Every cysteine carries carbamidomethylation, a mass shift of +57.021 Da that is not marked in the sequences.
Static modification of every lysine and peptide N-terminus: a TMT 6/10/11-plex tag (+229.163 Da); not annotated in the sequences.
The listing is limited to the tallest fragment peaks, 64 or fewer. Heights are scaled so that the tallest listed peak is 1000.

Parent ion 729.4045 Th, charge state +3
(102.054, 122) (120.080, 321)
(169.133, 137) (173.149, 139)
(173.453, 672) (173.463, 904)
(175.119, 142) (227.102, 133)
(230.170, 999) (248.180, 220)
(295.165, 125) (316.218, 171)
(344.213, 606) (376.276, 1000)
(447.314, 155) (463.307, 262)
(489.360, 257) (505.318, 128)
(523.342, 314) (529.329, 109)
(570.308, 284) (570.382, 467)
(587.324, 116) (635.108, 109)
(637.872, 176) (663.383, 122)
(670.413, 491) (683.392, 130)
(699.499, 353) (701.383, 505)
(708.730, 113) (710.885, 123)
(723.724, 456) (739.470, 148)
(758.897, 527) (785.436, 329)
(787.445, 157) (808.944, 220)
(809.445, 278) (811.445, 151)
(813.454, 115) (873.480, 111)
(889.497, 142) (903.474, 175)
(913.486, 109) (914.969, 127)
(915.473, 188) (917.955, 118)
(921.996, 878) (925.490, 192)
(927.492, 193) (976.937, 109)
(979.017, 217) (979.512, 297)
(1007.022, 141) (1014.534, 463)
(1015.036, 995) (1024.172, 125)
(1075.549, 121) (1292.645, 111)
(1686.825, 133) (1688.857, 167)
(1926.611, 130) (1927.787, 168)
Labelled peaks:
y1+: 376.276
intact tag: 230.170
y13++: 921.996
b1+: 344.213
y3+: 670.413
precursor-NH3+++: 723.724
y4+: 785.436
Imm-F: 120.080
y2+: 523.342
b3+: 570.308
y11++ isotope: 809.445
y11++: 808.944
b6+: 925.490
a1+: 316.218
b5+: 811.445
b4+: 683.392
Imm-E: 102.054
y12++: 873.480
y13-NH3++: 913.486
Interpretation: NPELQNLLLDDFFK + a sodium ion in place of a proton (+21.982 Da) (site open) (0.90)
Protein match: 6-phosphogluconate dehydrogenase, decarboxylating (PGD, P52209)
Residues: 383-396

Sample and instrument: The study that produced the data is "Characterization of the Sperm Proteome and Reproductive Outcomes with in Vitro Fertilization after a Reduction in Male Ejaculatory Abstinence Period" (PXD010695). The sample originates from Homo sapiens. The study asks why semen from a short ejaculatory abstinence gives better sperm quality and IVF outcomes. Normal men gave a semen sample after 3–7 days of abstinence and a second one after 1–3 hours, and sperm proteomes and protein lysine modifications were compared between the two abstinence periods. Protein digestion was performed with trypsin. The mass spectrometer used was Orbitrap Fusion, with HCD as the fragmentation method.